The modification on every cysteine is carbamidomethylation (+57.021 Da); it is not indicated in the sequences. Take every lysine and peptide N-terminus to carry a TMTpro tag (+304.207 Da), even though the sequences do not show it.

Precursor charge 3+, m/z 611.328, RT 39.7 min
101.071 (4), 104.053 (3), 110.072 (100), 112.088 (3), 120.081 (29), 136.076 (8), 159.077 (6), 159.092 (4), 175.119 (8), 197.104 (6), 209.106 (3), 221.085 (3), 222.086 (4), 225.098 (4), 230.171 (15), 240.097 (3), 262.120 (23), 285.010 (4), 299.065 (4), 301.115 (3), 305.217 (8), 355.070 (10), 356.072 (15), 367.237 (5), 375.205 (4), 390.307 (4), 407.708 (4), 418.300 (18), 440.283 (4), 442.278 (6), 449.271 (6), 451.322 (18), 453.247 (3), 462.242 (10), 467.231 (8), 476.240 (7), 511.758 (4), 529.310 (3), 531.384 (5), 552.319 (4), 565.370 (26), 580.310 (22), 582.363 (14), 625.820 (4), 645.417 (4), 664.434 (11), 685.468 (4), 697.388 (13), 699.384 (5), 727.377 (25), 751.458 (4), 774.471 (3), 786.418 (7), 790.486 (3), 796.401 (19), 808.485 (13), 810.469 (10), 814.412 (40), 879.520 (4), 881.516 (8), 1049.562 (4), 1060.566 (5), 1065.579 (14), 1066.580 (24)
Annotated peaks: 451.322 is y1 +K; 582.363 is y2 +M; 697.388 is y3 +D; 810.469 is y4 +L; 881.516 is y5 +A; 449.271 is b2 +SG; 580.310 is b3 +M; 727.377 is b4 +F; 814.412 is b5 +S; 476.240 is b6++ +H; 511.758 is b7++ +A; 625.820 is b9++ +LD; 796.401 is b5-H2O; 467.231 is b6-H2O++; 552.319 is a3; 699.384 is a4; 786.418 is a5; 197.104 is internal SH-CO; 209.106 is internal HA; 225.098 is internal SH; 104.053 is M immonium; 110.072 is H immonium; 120.081 is F immonium; 305.217 is cleaved tag
Proposed sequence: SGMFSHALDMK
Confidence: 0.99
PTMs: only the fixed ones; Monoisotopic mass: 1830.9618 Da; Backbone bonds with an ion: 9 of 10; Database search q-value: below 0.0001; Observed mass: 1830.962 Da

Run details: Species sampled: Mus musculus. Conditions of this sample: material: medial prefrontal cortex. Protease for the digest: trypsin. Run on Orbitrap Fusion Lumos.